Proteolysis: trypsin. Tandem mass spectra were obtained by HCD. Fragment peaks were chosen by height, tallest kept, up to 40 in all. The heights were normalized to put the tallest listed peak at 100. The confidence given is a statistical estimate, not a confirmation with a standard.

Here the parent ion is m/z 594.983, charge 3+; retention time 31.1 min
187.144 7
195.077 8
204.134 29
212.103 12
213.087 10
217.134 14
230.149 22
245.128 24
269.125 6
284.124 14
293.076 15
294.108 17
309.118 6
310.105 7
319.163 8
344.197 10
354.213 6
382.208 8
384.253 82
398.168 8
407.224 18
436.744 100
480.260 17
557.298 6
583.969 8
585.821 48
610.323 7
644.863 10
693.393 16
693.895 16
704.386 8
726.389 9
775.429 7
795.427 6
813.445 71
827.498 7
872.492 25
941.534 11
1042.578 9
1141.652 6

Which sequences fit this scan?
NPDAPFVTKPGNILN[Deamidated]GK 95%

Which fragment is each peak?
y2 +GK (204.134), y3 +N[Deamidated] (319.163), y8 (813.445), y8^2+ (407.224), y9 +K (941.534), y10 +T (1042.578), y11 +V (1141.652), y12^2+ +F (644.863), y13^2+ +P (693.393), b2 +NP (212.103), b4 +DA (398.168), b2-17 (195.077), b3-18 (309.118), b3-17 (310.105), internal PGN (269.125), internal PDA (284.124), internal PFV (344.197), internal PGNI (382.208), y13^2+ isotope (693.895)

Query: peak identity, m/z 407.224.
Identity of m/z 407.224: y8^2+ - the last 8 residues (PGNILNGK), charge 2+.

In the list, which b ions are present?
b2 and b4.